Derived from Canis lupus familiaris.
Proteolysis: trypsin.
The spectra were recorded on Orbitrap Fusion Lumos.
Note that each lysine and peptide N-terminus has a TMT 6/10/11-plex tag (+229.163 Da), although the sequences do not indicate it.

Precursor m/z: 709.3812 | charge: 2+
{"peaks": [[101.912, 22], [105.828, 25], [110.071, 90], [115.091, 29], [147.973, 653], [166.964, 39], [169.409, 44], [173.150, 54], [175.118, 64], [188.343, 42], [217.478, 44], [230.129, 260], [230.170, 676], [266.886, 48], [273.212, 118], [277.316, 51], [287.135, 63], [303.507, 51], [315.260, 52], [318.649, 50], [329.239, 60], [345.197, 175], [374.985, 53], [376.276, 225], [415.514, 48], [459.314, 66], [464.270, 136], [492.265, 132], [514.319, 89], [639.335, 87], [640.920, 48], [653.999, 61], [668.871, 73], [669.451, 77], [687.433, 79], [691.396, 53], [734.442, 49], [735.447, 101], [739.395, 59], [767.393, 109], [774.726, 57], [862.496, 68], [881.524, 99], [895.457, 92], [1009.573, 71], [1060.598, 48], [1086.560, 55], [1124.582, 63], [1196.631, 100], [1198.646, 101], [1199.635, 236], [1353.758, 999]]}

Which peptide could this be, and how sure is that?
  DFFQQM[+15.9949]K	very strong

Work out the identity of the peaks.
* 230.170 = tag ion
* 376.276 = y(1)
* 345.197 = b(1)
* 464.270 = a(2)
* 492.265 = b(2)
* 767.393 = b(4)
* 895.457 = b(5)
* 639.335 = b(3)
* 1009.573 = y(6)-CH4SO
* 862.496 = y(5)-CH4SO
* 459.314 = y(2)-CH4SO
* 739.395 = a(4)

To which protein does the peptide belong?
Glyoxylate reductase/hydroxypyruvate reductase (GRHPR, A0A8C0SSA6), residues 229 to 235.